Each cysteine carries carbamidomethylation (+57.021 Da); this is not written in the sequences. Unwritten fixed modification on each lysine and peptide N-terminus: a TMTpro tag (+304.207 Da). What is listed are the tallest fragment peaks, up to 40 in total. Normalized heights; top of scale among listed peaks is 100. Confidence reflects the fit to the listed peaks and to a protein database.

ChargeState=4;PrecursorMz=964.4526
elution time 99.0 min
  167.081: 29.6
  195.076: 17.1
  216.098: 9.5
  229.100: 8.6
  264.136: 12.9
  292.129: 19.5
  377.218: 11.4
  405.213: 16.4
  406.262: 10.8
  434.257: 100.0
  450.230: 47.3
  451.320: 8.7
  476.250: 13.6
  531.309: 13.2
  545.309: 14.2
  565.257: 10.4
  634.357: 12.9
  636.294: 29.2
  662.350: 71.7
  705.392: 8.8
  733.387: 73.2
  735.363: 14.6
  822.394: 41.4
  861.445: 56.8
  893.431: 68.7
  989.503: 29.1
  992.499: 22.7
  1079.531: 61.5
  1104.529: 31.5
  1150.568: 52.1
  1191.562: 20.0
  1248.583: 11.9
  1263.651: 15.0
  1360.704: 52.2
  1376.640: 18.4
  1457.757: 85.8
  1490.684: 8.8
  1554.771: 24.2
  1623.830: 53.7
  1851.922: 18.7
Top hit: EPMAQQDSGQNTSVQPMPS[Phospho]PPLASVASVADSSTR
How sure: 0.98
Other possibilities: n/a
PTMs: phosphorylation on S19 | Chemical formula: C150[13C]7H258N43[15N]2O61PS2 | Calculated monoisotopic mass: 3853.7824 Da | Precursor mass error: -0.3 ppm | Matched intensity: 86%
Ions assigned: 216.10 = int NT, 229.10 = int PM, 406.26 = a1, 434.26 = b1, 450.23 = y4, 531.31 = b2, 565.26 = y5, 634.36 = a3, 636.29 = y6, 662.35 = b3, 705.39 = a4, 733.39 = b4, 735.36 = y7, 822.39 = y8, 861.45 = b5, 893.43 = y9, 989.50 = b6, 992.50 = y10, 1079.53 = y11, 1104.53 = b7, 1150.57 = y12, 1191.56 = b8, 1248.58 = b9, 1263.65 = y13, 1360.70 = y14, 1376.64 = b10, 1457.76 = y15, 1490.68 = b11, 1623.83 = y17-H3PO4, 1851.92 = y19-H3PO4

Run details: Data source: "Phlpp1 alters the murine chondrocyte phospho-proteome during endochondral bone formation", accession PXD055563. Sample origin: Mus musculus. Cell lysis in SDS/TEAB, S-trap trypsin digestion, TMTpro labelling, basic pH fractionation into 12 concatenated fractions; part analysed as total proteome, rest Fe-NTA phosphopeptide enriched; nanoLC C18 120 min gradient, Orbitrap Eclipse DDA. Sample details: material: chondrocytes; extract: phosphopeptide enriched (Fe-NTA); fraction: 03. Digestion protease: trypsin.